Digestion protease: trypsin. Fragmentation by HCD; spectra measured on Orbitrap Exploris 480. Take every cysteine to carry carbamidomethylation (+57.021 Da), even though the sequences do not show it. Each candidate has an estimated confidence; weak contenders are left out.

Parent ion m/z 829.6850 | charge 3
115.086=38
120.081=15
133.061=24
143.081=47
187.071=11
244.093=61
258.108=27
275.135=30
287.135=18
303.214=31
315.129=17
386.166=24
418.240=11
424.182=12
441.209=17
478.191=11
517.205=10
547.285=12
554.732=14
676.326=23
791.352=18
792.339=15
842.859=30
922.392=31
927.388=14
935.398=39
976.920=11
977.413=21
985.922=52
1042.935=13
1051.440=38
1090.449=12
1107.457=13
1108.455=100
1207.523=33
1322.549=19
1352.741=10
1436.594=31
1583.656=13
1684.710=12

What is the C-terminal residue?
Lysine [K].

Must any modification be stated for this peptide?
No, nothing to report.

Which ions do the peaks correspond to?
{"303.21": "y2", "418.24": "y3", "547.29": "y4", "676.33": "y5", "791.35": "y6", "922.39": "y7", "1108.46": "y9", "554.73": "y9++", "1207.52": "y10", "1322.55": "y11", "1583.66": "y13", "792.34": "y13++", "1684.71": "y14", "842.86": "y14++", "935.40": "y16++", "985.92": "y17++", "143.08": "b2", "258.11": "b3", "386.17": "b4", "517.21": "b5", "1090.45": "y9-H2O", "976.92": "y17-H2O++", "977.41": "y17-NH3++", "1042.94": "y18-NH3++", "115.09": "a2", "187.07": "internal-AD", "244.09": "internal-DQ", "287.14": "internal-TGQ", "315.13": "internal-ADQ", "478.19": "internal-TFND", "120.08": "Imm-F"}

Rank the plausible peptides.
{"AADQMTGQTFNDVGEMDEEDRK": "firm"}

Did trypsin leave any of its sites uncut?
n = 1; after R21.

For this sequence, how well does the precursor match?
The calculated value is m/z 829.6848, and the resulting error is +0.2 ppm.

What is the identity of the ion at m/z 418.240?
The peak at m/z 418.240 belongs to y3, i.e. the last 3 residues (DRK), charge 1+.